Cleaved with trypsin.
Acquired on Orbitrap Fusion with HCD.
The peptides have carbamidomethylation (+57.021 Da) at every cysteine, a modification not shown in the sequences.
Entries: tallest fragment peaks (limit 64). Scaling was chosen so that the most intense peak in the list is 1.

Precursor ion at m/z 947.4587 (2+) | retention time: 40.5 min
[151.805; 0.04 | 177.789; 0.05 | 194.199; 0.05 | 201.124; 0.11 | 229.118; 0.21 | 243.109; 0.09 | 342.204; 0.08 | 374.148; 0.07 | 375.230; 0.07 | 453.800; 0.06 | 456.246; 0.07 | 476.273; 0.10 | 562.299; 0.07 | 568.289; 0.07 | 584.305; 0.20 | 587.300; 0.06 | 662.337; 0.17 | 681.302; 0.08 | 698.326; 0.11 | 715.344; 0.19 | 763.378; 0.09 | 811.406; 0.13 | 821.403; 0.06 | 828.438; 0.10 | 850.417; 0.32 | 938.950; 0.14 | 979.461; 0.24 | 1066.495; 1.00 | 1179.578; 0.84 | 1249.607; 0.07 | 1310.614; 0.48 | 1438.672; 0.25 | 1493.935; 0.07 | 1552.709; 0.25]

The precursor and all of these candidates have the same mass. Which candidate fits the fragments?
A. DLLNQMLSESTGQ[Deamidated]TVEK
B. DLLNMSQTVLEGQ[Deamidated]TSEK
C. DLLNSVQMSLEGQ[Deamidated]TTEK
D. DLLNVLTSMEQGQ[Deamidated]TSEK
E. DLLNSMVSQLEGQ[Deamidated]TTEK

A: DLLNQMLSESTGQ[Deamidated]TVEK.

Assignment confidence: fairly confident
Assignments: y3 = 375.230; y4 = 476.273; y6 = 662.337; y7 = 763.378; y8 = 850.417; y9 = 979.461; y10 = 1066.495; y11 = 1179.578; y12 = 1310.614; y13 = 1438.672; y14 = 1552.709; b2 = 229.118; b3 = 342.204; b4 = 456.246; b5 = 584.305; b6 = 715.344; b7 = 828.438; y5-18 = 587.300; b6-17 = 698.326; b7-17 = 811.406; a2 = 201.124; parent-17^2+ = 938.950; internal NQ = 243.109; internal NQM = 374.148